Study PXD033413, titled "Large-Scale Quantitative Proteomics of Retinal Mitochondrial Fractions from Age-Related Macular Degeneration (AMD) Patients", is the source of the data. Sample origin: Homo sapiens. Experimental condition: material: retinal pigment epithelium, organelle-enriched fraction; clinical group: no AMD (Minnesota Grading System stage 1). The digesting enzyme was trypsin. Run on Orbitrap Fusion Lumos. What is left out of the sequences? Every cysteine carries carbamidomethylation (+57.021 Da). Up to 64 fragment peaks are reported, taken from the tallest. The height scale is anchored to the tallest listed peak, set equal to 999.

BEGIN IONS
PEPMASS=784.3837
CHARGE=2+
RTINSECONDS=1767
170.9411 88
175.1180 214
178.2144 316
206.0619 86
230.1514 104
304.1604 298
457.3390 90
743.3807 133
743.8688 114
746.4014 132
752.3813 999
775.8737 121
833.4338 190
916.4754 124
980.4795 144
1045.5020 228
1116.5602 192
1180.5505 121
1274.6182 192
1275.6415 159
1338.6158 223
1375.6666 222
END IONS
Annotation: 175.12 [y1] | 230.15 [b2] | 304.16 [y2] | 746.40 [y6] | 752.38 [parent-CH4SO²⁺] | 775.87 [parent-NH3²⁺] | 833.43 [y7] | 916.48 [y8-CH4SO] | 1180.55 [y10] | 1274.62 [y12-CH4SO] | 1338.62 [y12] | 1375.67 [y13-CH4SO]
Candidate: KTGTAEM(ox)SSILEER
Confidence: very strong
Elemental formula: C63H110N18O26S; Explained intensity: 65%; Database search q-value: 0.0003; Source protein: ATP synthase F(1) complex subunit alpha, mitochondrial (ATP5F1A, P25705); Organism: Homo sapiens; Precursor neutral mass: 1566.753 Da; Peptide ends: one end was not made by the enzyme